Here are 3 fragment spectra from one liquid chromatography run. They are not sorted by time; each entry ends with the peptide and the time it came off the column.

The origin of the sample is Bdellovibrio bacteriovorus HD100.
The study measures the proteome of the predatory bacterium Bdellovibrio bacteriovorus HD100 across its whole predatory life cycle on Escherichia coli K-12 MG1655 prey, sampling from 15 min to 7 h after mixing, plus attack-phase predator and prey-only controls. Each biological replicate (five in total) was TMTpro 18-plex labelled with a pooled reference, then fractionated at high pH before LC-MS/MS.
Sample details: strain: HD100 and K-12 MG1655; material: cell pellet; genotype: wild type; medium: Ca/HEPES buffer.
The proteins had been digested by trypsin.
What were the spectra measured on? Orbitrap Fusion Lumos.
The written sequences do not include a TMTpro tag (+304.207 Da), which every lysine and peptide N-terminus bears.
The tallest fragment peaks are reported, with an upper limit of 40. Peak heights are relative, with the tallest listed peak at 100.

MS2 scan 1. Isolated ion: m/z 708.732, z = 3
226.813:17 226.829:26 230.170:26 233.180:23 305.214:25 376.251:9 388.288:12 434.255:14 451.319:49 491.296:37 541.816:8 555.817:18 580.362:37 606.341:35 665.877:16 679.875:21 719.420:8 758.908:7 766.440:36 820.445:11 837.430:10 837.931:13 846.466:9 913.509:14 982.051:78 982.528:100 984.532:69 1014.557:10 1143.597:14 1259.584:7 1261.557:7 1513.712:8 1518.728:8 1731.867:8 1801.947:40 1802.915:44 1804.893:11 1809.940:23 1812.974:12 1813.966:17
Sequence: EKDETFWEK
Estimated confidence: firm
Other candidates: nothing close
Peak labels: 305.21 cleaved tag, 434.26 b1+, 451.32 y1+, 491.30 b3++, 555.82 b4++, 580.36 y2+, 606.34 b5++, 679.88 b6++, 766.44 y3+, 837.43 b8++, 837.93 b8++ isotope, 913.51 y4+, 1014.56 y5+, 1143.60 y6+
Recorded at 63.8 min

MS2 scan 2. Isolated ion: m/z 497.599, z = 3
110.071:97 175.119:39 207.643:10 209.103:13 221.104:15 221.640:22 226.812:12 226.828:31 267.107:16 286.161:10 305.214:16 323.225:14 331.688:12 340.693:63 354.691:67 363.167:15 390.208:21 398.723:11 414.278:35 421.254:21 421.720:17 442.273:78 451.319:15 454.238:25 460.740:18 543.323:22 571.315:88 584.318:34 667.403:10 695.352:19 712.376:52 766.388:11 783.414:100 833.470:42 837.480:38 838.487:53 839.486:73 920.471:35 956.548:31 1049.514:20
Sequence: HEHAQYFVR
Estimated confidence: firm
Other candidates: nothing close
Peak labels: 110.07 immonium H, 175.12 y1+, 209.10 int HA, 221.64 b1++, 267.11 int EH, 286.16 b2++, 305.21 cleaved tag, 354.69 b3++, 363.17 int AQY, 390.21 b4++, 414.28 a1+, 421.25 y3+, 442.27 b1+, 454.24 b5++, 460.74 y7++, 543.32 a2+, 571.32 b2+, 584.32 y4+, 695.35 y5-NH3+, 712.38 y5+, 766.39 y6-NH3+, 783.41 y6+, 920.47 y7+, 1049.51 y8+
Recorded at 33.8 min

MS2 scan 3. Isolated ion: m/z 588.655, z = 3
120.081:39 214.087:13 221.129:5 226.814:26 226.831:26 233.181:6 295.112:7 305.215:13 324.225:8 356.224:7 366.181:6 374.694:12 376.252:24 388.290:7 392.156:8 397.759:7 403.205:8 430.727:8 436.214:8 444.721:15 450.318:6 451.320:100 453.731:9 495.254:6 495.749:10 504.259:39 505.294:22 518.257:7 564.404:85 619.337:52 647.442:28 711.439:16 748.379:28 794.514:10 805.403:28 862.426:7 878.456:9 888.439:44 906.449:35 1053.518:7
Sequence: AENEGTFM(+15.99)LK
Estimated confidence: firm
Other candidates: nothing close
Peak labels: 120.08 immonium F, 295.11 int FM(+15.99), 305.22 cleaved tag, 324.23 y3-CH4SO++, 356.22 y3++, 376.25 b1+, 451.32 y1+, 505.29 b2+, 564.40 y2+, 619.34 b3+, 647.44 y3-CH4SO+, 711.44 y3+, 748.38 b4+, 794.51 y4-CH4SO+, 805.40 b5+, 878.46 a6+, 888.44 b6-H2O+, 906.45 b6+, 1053.52 b7+
Recorded at 60.8 min